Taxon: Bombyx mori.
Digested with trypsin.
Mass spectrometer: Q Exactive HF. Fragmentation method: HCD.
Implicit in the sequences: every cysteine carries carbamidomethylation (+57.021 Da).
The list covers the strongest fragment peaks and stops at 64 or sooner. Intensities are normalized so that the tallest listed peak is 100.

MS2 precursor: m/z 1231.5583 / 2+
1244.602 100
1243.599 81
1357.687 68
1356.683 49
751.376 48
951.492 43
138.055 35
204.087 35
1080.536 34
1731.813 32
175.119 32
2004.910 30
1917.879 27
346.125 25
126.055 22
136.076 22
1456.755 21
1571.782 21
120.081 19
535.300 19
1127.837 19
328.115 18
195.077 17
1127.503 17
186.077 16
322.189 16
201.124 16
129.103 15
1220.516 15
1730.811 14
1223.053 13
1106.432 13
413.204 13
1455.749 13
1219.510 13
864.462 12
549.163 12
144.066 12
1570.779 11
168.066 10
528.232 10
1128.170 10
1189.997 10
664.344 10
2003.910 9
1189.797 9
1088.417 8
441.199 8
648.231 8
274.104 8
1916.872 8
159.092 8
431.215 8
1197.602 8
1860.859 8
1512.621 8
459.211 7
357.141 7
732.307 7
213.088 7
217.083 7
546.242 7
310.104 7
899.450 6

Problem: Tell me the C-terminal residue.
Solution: It is arginine (R).

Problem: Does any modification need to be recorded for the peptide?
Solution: No, none to report.

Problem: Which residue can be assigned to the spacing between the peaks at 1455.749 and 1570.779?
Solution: The distance between the peaks is 115.030, which fits the residue mass of aspartate (D), 115.027.

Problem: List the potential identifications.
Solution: ETDISGECDVIYESISENVFR 99%

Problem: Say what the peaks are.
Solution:
120.081: F immonium
136.076: Y immonium
175.119: y1
201.124: IS internal
213.088: b2-H2O
217.083: TD internal
274.104: SGE internal
322.189: y2
328.115: b3-H2O
346.125: b3
431.215: a4
441.199: b4-H2O
459.211: b4
528.232: b5-H2O
535.300: y4
546.242: b5
664.344: y5
732.307: b7
751.376: y6
864.462: y7
951.492: y8
1080.536: y9
1088.417: b10-H2O
1106.432: b10
1219.510: b11
1220.516: b11 isotope
1223.053: precursor-NH3^2
1243.599: y10
1244.602: y10 isotope
1356.683: y11
1357.687: y11 isotope
1455.749: y12
1456.755: y12 isotope
1570.779: y13
1571.782: y13 isotope
1730.811: y14
1916.872: y16
2003.910: y17

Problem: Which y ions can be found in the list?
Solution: y1, y2, y4, y5, y6, y7, y8, y9, y10, y11, y12, y13, y14, y16 and y17.

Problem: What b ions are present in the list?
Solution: b3, b4, b5, b7, b10 and b11.